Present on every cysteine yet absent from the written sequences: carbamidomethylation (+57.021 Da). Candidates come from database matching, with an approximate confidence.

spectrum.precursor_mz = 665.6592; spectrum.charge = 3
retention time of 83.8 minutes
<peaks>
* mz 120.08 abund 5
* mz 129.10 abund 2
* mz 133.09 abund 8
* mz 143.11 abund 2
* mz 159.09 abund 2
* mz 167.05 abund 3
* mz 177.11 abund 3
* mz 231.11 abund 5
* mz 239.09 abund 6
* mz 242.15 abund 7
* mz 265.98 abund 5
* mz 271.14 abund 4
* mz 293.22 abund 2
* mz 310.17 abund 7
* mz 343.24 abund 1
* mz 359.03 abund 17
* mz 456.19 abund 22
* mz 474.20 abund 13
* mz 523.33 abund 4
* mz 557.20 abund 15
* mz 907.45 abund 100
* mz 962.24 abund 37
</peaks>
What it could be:
1. [Gln->pyro-Glu]-QFNTIAGLMEGTARPDYK	tentative, 60%
Precursor neutral mass: 1993.956 Da
Assigned peaks: 310.17 (y2), 907.45 (y8), 474.20 (b4), 129.10 (y1-H2O), 456.19 (b4-H2O), 231.11 (a2), 242.15 (internal IAG), 120.08 (F immonium)

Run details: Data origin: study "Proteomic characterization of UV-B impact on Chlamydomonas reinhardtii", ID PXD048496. Sample from Chlamydomonas reinhardtii. The sample: material: cells, membrane-enriched pellet; treatment: control (UV-B blocked); time: 16 h; medium: High Salt Medium. Proteins were proteolysed with trypsin. Instrument used: Q Exactive HF.